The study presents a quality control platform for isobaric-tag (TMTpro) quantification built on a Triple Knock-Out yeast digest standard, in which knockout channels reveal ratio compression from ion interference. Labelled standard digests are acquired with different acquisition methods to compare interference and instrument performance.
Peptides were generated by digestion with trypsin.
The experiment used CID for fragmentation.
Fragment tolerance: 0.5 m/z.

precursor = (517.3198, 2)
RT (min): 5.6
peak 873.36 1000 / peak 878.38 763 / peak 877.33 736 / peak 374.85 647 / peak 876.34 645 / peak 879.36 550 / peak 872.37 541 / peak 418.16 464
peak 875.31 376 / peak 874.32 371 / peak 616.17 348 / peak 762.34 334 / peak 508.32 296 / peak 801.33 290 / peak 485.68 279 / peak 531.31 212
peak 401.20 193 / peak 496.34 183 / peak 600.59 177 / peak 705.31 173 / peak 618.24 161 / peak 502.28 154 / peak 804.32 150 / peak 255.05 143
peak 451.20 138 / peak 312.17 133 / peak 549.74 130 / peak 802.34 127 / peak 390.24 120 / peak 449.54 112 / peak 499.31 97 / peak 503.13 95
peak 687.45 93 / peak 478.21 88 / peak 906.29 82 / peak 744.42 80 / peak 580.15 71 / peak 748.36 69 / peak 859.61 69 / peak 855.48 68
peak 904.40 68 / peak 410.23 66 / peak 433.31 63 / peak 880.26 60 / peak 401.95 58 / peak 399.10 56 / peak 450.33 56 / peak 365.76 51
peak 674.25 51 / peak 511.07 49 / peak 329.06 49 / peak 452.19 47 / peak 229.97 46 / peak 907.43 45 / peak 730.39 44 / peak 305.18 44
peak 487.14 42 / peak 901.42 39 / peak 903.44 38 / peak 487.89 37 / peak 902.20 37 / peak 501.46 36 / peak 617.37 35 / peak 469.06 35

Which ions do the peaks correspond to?
418.16: b1
616.17: y6
762.34: b5
508.32: precursor-H2O^2
531.31: b2
705.31: b4
618.24: b3
255.05: y2-NH3
390.24: a1
503.13: y5
744.42: b5-H2O
399.10: y4-NH3
329.06: y3
617.37: y6 iso1

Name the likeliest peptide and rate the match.
#1 [+304.2054]-IISSGPR: 0.99

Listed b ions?
b1, b2, b3, b4 and b5.

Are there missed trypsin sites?
Zero.

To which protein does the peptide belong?
Coatomer subunit alpha (COP1, P53622), residues 1112 to 1118.